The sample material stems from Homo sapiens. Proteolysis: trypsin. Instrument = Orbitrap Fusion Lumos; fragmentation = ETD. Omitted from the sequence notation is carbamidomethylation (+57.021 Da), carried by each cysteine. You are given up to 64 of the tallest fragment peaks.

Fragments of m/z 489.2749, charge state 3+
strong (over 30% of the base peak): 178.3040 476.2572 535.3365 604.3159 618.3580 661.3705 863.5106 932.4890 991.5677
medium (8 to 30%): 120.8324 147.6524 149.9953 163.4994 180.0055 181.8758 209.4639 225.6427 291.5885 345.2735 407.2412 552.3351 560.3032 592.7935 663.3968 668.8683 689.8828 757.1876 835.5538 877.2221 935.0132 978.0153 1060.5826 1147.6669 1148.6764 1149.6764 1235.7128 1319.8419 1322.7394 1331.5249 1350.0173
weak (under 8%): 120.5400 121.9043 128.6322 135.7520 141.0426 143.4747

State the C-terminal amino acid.
K, that is, lysine.

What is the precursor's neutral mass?
First m/z − 1.00728, then × 3: 1464.803 Da.

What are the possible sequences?
1. AGSSRQSIQKYIK | confident, 99%

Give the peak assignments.
z3 = 407.2412 | c5 = 476.2572 | z4 = 535.3365 | c6 = 604.3159 | z11++ = 661.3705 | z5 = 663.3968 | c12++ = 668.8683 | z12++ = 689.8828 | z7 = 863.5106 | c9 = 932.4890 | z8 = 991.5677 | c10 = 1060.5826 | z9 = 1147.6669 | z9+H = 1148.6764 | z9+H isotope = 1149.6764 | z10+H = 1235.7128 | z11+H = 1322.7394

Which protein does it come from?
Histone H1.0 (H1-0, P07305), residues 43 to 55.

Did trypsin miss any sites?
The count is 2, after R5 and K10.

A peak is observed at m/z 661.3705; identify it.
The ion z11++ accounts for m/z 661.3705: the last 11 residues (SSRQSIQKYIK), charge 2+.